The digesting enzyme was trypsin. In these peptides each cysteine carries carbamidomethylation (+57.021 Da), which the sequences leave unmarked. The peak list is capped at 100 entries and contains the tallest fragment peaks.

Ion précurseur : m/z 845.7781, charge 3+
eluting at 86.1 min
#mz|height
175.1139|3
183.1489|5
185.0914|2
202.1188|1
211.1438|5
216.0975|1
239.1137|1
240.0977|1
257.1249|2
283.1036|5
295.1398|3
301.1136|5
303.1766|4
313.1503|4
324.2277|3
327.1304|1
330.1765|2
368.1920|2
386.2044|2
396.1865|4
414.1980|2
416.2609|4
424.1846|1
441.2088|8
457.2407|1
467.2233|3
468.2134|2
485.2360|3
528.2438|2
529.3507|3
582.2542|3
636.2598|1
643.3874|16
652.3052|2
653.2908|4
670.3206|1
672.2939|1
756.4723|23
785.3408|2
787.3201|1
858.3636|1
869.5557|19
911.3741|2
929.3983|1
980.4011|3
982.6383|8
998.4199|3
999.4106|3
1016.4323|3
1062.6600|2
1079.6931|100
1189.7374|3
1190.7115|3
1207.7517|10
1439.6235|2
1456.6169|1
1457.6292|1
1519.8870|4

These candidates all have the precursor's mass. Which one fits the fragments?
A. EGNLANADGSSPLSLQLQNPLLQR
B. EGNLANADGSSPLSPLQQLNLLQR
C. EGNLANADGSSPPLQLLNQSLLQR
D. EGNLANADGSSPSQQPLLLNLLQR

It is D, EGNLANADGSSPSQQPLLLNLLQR. b and y ions matched to peaks: 11 for A, 13 for B, 11 for C and 18 for D.

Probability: 99%
Peak assignments:
- 303.1766: y2
- 416.2609: y3
- 529.3507: y4
- 643.3874: y5
- 756.4723: y6
- 869.5557: y7
- 982.6383: y8
- 1079.6931: y9
- 1207.7517: y10
- 1519.8870: y13
- 301.1136: b3
- 414.1980: b4
- 485.2360: b5
- 670.3206: b7
- 785.3408: b8
- 929.3983: b10
- 1016.4323: b11
- 1456.6169: b15
- 1062.6600: y9-NH3
- 283.1036: b3-H2O
- 396.1865: b4-H2O
- 467.2233: b5-H2O
- 468.2134: b5-NH3
- 582.2542: b6-NH3
- 652.3052: b7-H2O
- 653.2908: b7-NH3
- 998.4199: b11-H2O
- 386.2044: a4
- 457.2407: a5
- 183.1489: internal PL-CO
- 185.0914: internal SP
- 211.1438: internal PL
- 216.0975: internal SQ
- 257.1249: internal QQ
- 295.1398: internal PSQ-H2O
- 313.1503: internal PSQ
- 324.2277: internal PLL
- 441.2088: internal PSQQ
- 1457.6292: b15 isotope